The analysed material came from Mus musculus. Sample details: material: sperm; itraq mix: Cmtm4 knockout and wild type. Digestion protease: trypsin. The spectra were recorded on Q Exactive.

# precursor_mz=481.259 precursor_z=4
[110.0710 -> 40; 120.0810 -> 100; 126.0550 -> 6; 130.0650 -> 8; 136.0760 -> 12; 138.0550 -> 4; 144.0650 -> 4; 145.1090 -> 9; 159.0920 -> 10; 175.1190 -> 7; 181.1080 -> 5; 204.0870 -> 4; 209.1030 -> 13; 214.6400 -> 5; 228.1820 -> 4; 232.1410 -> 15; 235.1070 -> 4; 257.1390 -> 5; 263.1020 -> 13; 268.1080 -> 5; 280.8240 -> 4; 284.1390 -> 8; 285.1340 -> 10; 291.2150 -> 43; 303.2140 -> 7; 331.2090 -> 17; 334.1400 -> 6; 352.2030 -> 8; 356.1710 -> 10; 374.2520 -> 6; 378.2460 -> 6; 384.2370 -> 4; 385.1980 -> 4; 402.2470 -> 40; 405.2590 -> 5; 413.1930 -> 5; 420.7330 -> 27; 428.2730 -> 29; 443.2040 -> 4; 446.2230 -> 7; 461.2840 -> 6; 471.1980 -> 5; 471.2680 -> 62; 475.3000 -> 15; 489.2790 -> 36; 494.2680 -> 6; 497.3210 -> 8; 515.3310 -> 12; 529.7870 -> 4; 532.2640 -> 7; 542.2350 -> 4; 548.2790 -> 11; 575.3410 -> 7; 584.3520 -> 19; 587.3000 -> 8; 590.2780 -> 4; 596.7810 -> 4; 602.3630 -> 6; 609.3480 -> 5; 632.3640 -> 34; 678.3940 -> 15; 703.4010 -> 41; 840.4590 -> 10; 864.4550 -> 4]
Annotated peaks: {"immonium H": 110.0710, "immonium F": 120.0810, "tag ion": 145.1090, "int HA-CO": 181.1080, "int HA": 209.1030, "y2++": 214.6400, "b1+": 232.1410, "int FD-CO": 235.1070, "int FH-CO": 257.1390, "int FD": 263.1020, "y6+++": 280.8240, "int FH": 285.1340, "y1+": 291.2150, "a2+": 303.2140, "b2+": 331.2090, "int FDA": 334.1400, "y5++": 352.2030, "int AFH": 356.1710, "a3+": 374.2520, "b3-H2O+": 384.2370, "b3+": 402.2470, "int FHAG": 413.1930, "y6++": 420.7330, "y2+": 428.2730, "a4+": 461.2840, "int DAFH": 471.1980, "b4-H2O+": 471.2680, "b4+": 489.2790, "y7++": 494.2680, "y8++": 529.7870, "y3+": 575.3410, "b5-H2O+": 584.3520, "y9++": 587.3000, "b5+": 602.3630, "y4+": 632.3640, "y5+": 703.4010, "y6+": 840.4590, "b7+": 864.4550}
Likeliest peptide: (+144.10)-SVASLFDAFHAGFHK(+144.10)
Probability correct: 99%
Calculated mass: 1921.0090 Da | Cleavages seen: 14 of 14 | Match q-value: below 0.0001 | Protein match: Probable E3 ubiquitin-protein ligase HERC4 (Herc4, Q6PAV2) | Location: 908-922 | Taxon: Mus musculus | Observed mass: 1921.007 Da